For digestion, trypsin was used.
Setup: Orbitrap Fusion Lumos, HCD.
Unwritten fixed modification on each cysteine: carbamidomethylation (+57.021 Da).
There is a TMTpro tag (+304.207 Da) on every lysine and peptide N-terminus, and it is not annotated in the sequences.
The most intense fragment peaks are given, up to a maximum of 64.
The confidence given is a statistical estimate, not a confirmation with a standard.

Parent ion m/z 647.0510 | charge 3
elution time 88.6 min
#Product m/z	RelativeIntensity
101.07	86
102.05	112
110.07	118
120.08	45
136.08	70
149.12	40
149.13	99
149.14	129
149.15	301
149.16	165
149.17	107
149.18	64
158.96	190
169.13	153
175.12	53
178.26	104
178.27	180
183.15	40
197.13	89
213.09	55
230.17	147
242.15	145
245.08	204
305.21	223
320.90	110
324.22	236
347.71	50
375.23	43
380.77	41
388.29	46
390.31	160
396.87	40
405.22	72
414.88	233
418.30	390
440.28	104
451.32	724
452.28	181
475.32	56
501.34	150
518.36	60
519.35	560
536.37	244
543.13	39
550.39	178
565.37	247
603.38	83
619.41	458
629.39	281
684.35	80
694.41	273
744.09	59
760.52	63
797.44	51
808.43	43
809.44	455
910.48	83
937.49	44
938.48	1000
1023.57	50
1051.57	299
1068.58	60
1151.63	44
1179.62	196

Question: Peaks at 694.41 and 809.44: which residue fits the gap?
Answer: The gap comes to 115.03. The residue that fits is aspartate (D), residue mass 115.03.

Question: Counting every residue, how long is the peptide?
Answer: It contains 11 residues.

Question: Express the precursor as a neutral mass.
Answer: The calculation (m/z − 1.00728) × 3 returns 1938.131 Da.

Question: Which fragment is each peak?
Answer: 451.32: y1+, 550.39: y2+, 324.22: y3++, 760.52: y4+, 380.77: y4++, 501.34: y6++, 452.28: b1+, 565.37: b2+, 694.41: b3+, 809.44: b4+, 938.48: b5+, 1051.57: b6+, 1179.62: b7+, 910.48: a5+, 1023.57: a6+, 1151.63: a7+, 101.07: imm Q, 102.05: imm E, 120.08: imm F, 305.21: cleaved tag

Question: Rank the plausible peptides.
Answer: FIEDELQIPVK
Posterior probability: 99%

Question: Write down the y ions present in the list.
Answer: y1, y2, y3, y4 and y6.

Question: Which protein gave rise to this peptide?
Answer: Adenylosuccinate synthetase isozyme 2 (Adss2, P46664), residues 431 to 441.

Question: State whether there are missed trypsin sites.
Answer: No missed sites.

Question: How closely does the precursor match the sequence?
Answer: m/z (calc) = 647.0514; error = -0.6 ppm.